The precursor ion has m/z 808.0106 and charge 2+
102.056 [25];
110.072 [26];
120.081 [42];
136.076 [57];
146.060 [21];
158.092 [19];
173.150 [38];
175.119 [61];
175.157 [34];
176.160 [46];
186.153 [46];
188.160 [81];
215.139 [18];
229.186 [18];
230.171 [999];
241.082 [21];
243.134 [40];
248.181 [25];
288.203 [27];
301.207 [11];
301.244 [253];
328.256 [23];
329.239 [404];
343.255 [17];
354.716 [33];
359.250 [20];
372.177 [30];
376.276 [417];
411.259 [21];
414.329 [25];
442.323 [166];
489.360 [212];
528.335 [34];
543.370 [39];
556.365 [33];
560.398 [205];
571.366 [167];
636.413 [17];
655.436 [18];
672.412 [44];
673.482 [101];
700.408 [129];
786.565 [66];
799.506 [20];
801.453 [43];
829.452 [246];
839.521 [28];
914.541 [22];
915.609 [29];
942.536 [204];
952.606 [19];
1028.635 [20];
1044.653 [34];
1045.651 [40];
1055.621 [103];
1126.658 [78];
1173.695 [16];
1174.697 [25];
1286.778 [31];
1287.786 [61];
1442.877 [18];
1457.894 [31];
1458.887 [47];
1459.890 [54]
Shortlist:
- [+229.1629]-VLEEELLALK[+229.1629] [99%]
Mods: a TMT 6/10/11-plex tag on the N-terminus and a TMT 6/10/11-plex tag on K10
Monoisotopic mass: 1614.0010 Da
Precursor error: +3.5 ppm
Cleavages seen: 9 of 9
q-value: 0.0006
Source protein: 3-hydroxyisobutyryl-CoA hydrolase, mitochondrial (Hibch, Q8QZS1)
Position in protein: 223-232
Stretches of unproven order: none
Peak identities:
ion	m/z
imm(E)	102.056
internal LE-CO	215.139
whole tag	230.171
internal LE	243.134
a1+	301.244
b1+	329.239
y1-NH3+	359.250
internal LEE	372.177
y1+	376.276
a2+	414.329
b2+	442.323
y2+	489.360
a3+	543.370
y3+	560.398
b3+	571.366
a4+	672.412
y4+	673.482
b4+	700.408
y5+	786.565
a5+	801.453
b5+	829.452
a6+	914.541
y6+	915.609
b6+	942.536
y7+	1044.653
y7+ M+1	1045.651
b7+	1055.621
b8+	1126.658
y8+	1173.695
y9+	1286.778

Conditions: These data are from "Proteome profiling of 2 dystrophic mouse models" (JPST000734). organism=Mus musculus. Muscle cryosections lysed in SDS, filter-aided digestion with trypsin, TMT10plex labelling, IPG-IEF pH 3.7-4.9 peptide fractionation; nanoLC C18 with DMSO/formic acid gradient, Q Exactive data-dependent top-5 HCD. Experimental condition: strain: C57BL/6 background; material: tibialis anterior muscle; health: mixed: healthy and Duchenne muscular dystrophy models; time: 16 weeks of age; multiplexed genotypes: wild type, mdx, mdx52 (3 mice each); fraction: IEF fraction 39. The digest was prepared with trypsin. Instrument: Q Exactive, HCD.